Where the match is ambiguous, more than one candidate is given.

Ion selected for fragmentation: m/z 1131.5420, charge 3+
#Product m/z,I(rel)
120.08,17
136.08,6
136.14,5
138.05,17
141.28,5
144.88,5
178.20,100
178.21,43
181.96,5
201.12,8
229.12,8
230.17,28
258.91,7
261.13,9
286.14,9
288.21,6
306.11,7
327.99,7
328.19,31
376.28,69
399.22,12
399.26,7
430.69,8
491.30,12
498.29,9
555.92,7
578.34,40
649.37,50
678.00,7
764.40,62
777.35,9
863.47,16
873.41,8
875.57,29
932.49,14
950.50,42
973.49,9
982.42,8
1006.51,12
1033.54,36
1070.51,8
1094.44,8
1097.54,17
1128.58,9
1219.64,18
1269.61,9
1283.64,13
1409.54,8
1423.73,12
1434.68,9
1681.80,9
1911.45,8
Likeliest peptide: [+229.1629]-DVAC[+57.0215]GTGVDSIMLVEEGFSVM[+15.9949]SVDASDK[+229.1629]
P(correct): 0.90
PTMs: a TMT 6/10/11-plex tag on the N-terminus, carbamidomethylation on C4, oxidation on M21 and a TMT 6/10/11-plex tag on K28; Formula: C137[13C]8H236N32[15N]2O52S3; Calculated monoisotopic mass: 3391.6239 Da; Mass error: -5.8 ppm; Backbone bonds with an ion: 10 of 27; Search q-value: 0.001; Protein's organism: Mus musculus; Neutral mass: 3391.604 Da; Specificity: one end was not made by the enzyme; Order not fixed by the main ion series: D1-V14, E15-F18, S19-V20
Peak assignments: imm F 120.08 | tag ion 230.17 | internal VDA 286.14 | y1 376.28 | y2 491.30 | y3 578.34 | y4 649.37 | y5 764.40 | y6 863.47 | y14^2 873.41 | y7-18 932.49 | y7 950.50 | y8-64 1033.54 | y8 1097.54 | y10-64 1219.64 | y10 1283.64 | y12-64 1423.73 | y14-64 1681.80

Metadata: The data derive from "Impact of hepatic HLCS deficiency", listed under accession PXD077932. This sample is of Mus musculus origin. Sample conditions: run type: fraction series; material: liver; genotype: Hlcs floxed; time: 24 h fasted; tmt mix: eGFP-injected control and iCre-injected Hlcs liver knockout; fraction: 18. Digested with trypsin. Setup: Orbitrap Fusion Lumos, HCD.